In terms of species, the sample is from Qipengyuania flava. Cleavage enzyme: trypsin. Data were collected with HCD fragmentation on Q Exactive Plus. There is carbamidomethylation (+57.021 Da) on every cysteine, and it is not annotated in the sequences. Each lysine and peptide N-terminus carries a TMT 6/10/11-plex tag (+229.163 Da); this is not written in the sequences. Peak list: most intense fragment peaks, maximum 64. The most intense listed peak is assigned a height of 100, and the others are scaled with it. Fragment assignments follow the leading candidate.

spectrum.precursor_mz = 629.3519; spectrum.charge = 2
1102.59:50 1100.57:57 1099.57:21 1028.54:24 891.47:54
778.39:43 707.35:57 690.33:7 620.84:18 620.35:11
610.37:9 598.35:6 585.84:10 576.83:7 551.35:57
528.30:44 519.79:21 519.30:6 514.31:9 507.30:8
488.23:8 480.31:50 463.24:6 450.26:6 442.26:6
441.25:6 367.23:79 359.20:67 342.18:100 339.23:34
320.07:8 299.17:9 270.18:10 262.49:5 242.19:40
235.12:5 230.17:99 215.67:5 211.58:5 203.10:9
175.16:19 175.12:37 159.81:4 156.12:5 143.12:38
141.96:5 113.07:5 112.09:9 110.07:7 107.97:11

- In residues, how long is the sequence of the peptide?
  Peptide length = 9 residues.

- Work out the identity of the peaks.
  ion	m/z
imm. H	110.07
imm. R-NH3	112.09
y2	203.10
intact tag	230.17
internal PH	235.12
a1	339.23
y3-NH3	342.18
y3	359.20
b1	367.23
b6-H2O++	441.25
b6++	450.26
b2	480.31
b7-H2O++	519.30
b7-NH3++	519.79
b7++	528.30
b3	551.35
b8++	576.83
precursor-H2O++	620.35
precursor-NH3++	620.84
y6-NH3	690.33
y6	707.35
y7	778.39
y8	891.47

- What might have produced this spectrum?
  HLAPHNRPS
Estimated confidence: 0.98